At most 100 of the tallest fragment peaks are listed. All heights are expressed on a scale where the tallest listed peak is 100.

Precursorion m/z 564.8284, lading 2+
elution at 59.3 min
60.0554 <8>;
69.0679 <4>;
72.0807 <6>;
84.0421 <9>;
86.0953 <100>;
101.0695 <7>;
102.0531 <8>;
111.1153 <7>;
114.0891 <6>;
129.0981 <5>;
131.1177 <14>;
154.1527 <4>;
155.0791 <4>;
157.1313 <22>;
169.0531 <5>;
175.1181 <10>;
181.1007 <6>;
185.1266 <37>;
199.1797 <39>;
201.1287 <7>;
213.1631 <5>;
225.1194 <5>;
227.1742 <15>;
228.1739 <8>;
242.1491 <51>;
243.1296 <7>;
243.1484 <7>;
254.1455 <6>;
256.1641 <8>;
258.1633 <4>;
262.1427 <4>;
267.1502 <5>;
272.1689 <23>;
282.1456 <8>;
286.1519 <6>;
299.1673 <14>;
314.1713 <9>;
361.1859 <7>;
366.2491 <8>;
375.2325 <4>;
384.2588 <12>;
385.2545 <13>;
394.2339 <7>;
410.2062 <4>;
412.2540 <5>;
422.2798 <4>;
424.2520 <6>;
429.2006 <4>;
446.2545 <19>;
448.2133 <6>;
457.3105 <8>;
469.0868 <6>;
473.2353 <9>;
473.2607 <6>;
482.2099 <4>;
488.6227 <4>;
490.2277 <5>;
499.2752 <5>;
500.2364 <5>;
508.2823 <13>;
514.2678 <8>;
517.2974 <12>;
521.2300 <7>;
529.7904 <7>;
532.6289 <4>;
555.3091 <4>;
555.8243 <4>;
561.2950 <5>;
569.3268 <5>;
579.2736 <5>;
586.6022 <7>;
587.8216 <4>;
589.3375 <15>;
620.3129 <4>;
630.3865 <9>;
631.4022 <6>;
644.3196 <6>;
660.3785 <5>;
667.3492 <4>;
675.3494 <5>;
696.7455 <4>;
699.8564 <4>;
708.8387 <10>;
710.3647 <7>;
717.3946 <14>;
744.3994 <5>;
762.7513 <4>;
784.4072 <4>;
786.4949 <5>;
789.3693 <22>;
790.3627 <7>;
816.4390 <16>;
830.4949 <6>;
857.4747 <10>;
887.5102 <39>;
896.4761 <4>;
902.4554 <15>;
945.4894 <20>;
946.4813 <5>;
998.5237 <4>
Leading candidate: IQGIGAGFIPR
Reliability: 0.99
Molecular formula: C52H85N15O13
Monoisotopic mass: 1127.6451 Da
Precursor error: -2.6 ppm
Cleavages seen: 9 of 10
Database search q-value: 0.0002
From protein: Cysteine synthase (L484_020384, W9RQQ6)
Position in protein: 299-309
Stretches of unproven order: G7-F8
Peak identities: y1 at 175.1181 | y2 at 272.1689 | y3 at 385.2545 | y5 at 589.3375 | y6 at 660.3785 | y7 at 717.3946 | y8 at 830.4949 | y9 at 887.5102 | y10++ at 508.2823 | b2 at 242.1491 | b3 at 299.1673 | b4 at 412.2540 | b8 at 744.3994 | b9 at 857.4747 | y10-NH3 at 998.5237 | b2-NH3 at 225.1194 | b3-NH3 at 282.1456 | a4 at 384.2588 | prec-H2O++ at 555.8243 | Imm-L/I at 86.0953 | Imm-Q at 101.0695
Apparently also in the isolation window: ALEDAIAALDK (2+, m/z 565.31): b2 at 185.1266 | b3 at 314.1713 | y4 at 446.2545 | y5 at 517.2974 | y8 at 816.4390 | y9 at 945.4894

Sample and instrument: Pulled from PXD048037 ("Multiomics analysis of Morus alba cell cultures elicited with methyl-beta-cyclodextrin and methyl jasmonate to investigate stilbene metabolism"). This one is from Morus alba. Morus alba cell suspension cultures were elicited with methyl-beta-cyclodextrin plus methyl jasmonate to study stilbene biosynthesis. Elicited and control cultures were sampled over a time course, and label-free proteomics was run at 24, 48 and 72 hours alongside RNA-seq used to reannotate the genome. Conditions of this sample: material: suspension culture cells; extract: total protein, phenol extraction, tryptic digest. For digestion, trypsin was used. Precursors were fragmented using CID; instrument: 6550 iFunnel Q-TOF LC/MS.